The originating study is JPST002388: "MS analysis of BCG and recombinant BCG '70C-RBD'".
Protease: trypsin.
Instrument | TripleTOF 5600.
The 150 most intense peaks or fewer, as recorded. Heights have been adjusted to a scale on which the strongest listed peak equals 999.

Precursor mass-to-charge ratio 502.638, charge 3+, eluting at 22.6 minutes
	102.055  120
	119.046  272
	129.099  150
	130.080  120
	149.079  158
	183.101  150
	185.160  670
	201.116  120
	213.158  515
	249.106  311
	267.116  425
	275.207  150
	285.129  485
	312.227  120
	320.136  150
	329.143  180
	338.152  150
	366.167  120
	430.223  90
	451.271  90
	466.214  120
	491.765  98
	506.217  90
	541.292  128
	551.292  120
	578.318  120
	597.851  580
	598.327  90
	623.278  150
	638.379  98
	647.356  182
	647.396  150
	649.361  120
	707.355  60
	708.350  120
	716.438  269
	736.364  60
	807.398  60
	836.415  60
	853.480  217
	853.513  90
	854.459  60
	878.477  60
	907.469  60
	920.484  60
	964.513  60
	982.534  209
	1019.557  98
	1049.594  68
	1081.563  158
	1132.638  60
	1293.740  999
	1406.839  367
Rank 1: VLVLVEHAEGALKK [0.99]
Mods: none
Calculated monoisotopic mass: 1504.8977 Da
Matched intensity: 42%
Precursor neutral mass: 1504.892 Da
Cleavage: one end was not made by the enzyme
Order taken from the database: A8-L12
Marked peaks: 102.06 immonium E, 213.16 b2, 275.21 y2, 312.23 b3, 329.14 internal AEGA, 491.77 y9^2+, 541.29 y10^2+, 597.85 y11^2+, 638.38 y12-18^2+, 716.44 y7, 853.48 y8, 964.51 y9-18, 982.53 y9, 1293.74 y12, 1406.84 y13